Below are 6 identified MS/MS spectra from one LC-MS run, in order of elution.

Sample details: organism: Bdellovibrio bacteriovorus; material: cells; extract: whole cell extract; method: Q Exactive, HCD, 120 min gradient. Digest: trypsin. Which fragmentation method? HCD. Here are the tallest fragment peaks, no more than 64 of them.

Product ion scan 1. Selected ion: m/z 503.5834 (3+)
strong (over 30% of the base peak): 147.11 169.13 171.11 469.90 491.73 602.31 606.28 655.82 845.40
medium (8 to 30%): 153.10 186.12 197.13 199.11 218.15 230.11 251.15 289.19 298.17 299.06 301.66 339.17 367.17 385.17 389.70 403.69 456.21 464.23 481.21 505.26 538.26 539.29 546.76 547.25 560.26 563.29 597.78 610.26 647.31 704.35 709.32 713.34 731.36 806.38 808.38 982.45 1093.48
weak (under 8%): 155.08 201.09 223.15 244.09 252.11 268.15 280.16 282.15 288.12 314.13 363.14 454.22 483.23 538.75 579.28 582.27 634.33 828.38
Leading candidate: TPVTQHNEPSEAAK (confidence 0.99)
Monoisotopic mass: 1507.7267 Da
Residues whose order the peaks leave open: T4-Q5, S10-E11
Assignments: y1 147.11, y2 218.15, y3 289.19, y5 505.26, y6 602.31, y6^2 301.66, y7 731.36, y8 845.40, y9 982.45, y9^2 491.73, y11^2 606.28, y12^2 655.82, y13^2 704.35, y13^3 469.90, b2 199.11, b3 298.17, b7^2 389.70, b8^2 454.22, y7-18 713.34, y8-17 828.38, y10-17 1093.48, y10-18^2 546.76, y10-17^2 547.25, y11-17^2 597.78, b3-18 280.16, b6-17 647.31, a2 171.11, int(PV-28) 169.13, int(PV) 197.13, int(EA) 201.09, int(TQ) 230.11, int(NE) 244.09, int(HN) 252.11, int(SEA) 288.12, int(EPS) 314.13, int(TQH) 367.17, int(PSEA) 385.17, int(PSEAA) 456.21, int(TQHN) 481.21, int(PVTQH) 563.29

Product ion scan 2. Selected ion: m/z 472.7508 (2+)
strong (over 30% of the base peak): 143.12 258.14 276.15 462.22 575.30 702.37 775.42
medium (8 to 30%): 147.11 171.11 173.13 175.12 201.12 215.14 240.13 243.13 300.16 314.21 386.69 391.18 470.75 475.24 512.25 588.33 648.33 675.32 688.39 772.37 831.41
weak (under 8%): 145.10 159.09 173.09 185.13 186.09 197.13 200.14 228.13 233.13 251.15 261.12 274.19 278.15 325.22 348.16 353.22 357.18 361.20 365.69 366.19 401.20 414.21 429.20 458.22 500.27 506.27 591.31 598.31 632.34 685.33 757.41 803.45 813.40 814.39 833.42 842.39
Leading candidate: LENLNWR (confidence 0.99)
Monoisotopic mass: 943.4876 Da
Residues whose order the peaks leave open: none
Assignments: y1 175.12, y2 361.20, y3 475.24, y4 588.33, y5 702.37, y6 831.41, b2 243.13, b3 357.18, y3-17 458.22, y5-17 685.33, y6-18 813.40, y6-17 814.39, a2 215.14, int(LNW) 414.21, imm. W 159.09

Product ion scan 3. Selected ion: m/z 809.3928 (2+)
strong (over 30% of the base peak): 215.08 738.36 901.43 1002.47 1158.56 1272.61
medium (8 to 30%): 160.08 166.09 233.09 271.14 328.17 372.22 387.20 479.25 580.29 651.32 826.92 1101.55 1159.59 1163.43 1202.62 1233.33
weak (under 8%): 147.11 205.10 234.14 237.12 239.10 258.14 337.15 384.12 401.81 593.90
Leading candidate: MTLNGVTYSATGSTSK (confidence 0.99)
Monoisotopic mass: 1616.7716 Da
Residues whose order the peaks leave open: M1-T2, G12-T14
Assignments: y1 147.11, y2 234.14, y5 479.25, y6 580.29, y7 651.32, y8 738.36, y9 901.43, y10 1002.47, y11 1101.55, y12 1158.56, y13 1272.61, b2 233.09, b2-18 215.08, b3-18 328.17, a2 205.10, int(GVT) 258.14, int(NGV) 271.14

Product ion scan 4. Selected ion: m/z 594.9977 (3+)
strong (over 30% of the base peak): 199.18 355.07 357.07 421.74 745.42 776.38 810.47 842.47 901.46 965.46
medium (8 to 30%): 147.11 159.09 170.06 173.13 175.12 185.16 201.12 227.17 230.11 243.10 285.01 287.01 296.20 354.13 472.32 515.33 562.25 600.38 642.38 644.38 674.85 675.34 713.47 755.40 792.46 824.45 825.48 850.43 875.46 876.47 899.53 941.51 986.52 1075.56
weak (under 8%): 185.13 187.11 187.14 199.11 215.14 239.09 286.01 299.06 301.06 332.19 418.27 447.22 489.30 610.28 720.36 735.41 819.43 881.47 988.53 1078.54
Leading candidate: KIEITGPAMPTEVQLR (confidence 0.90)
Monoisotopic mass: 1781.9710 Da
Residues whose order the peaks leave open: K1-G6, P7-A8, V13-L15
Assignments: y1 175.12, y4 515.33, y5 644.38, y6 745.42, y7 842.47, y7^2 421.74, b6 642.38, b8 810.47, b9 941.51, y7-18 824.45, y15-17^2 819.43, b8-18 792.46

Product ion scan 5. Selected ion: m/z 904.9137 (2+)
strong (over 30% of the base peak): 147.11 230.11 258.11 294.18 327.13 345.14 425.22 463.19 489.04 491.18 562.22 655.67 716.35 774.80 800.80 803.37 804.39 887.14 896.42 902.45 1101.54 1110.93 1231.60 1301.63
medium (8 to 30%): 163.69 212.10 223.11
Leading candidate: QESYAEAQVSYQMFK (confidence 0.99)
Monoisotopic mass: 1807.8087 Da
Residues whose order the peaks leave open: Q1-E2, A5-E6, A7-Q8, Y11-Q12
Assignments: y1 147.11, y2 294.18, y3 425.22, y5 716.35, y6 803.37, y7 902.45, y9 1101.54, y11 1301.63, b2 258.11, b3 345.14, b3-18 327.13, b4-17 491.18, b5-17 562.22, a2 230.11

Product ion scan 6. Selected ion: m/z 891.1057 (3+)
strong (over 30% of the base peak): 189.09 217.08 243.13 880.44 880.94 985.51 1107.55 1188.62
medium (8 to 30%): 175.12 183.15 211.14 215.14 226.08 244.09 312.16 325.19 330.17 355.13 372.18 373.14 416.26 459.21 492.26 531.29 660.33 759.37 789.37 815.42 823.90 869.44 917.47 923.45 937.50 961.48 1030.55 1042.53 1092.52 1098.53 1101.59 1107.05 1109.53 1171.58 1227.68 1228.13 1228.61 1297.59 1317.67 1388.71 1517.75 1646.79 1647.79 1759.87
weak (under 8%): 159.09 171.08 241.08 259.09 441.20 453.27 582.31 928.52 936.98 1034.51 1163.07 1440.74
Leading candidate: SELEENPILEEAESALKEEDLQR (confidence 0.99)
Monoisotopic mass: 2670.2872 Da
Residues whose order the peaks leave open: S1-E2, L21-Q22
Assignments: y1 175.12, y3 416.26, y4 531.29, y5 660.33, y6 789.37, y7 917.47, y8 1030.55, y9 1101.59, y10 1188.62, y11 1317.67, y12 1388.71, y13 1517.75, y13^2 759.37, y14 1646.79, y14^2 823.90, y15 1759.87, y15^2 880.44, y16^2 936.98, y17^2 985.51, y18^2 1042.53, y19^2 1107.05, y20^2 1171.58, b2 217.08, b3 330.17, b4 459.21, y19-17^2 1098.53, y20-17^2 1163.07, b3-18 312.16, b4-18 441.20, a2 189.09, int(PI-28) 183.15, int(PI) 211.14, int(EL-28) 215.14, int(EN-18) 226.08, int(EE-18) 241.08, int(EL) 243.13, int(EN) 244.09, int(EE) 259.09, int(NPI) 325.19, int(EEN-18) 355.13, int(ELE) 372.18, int(EEN) 373.14, int(PILE) 453.27, int(PILEE) 582.31, y15^2 isotope 880.94, y19^2 isotope 1107.55, y14 isotope 1647.79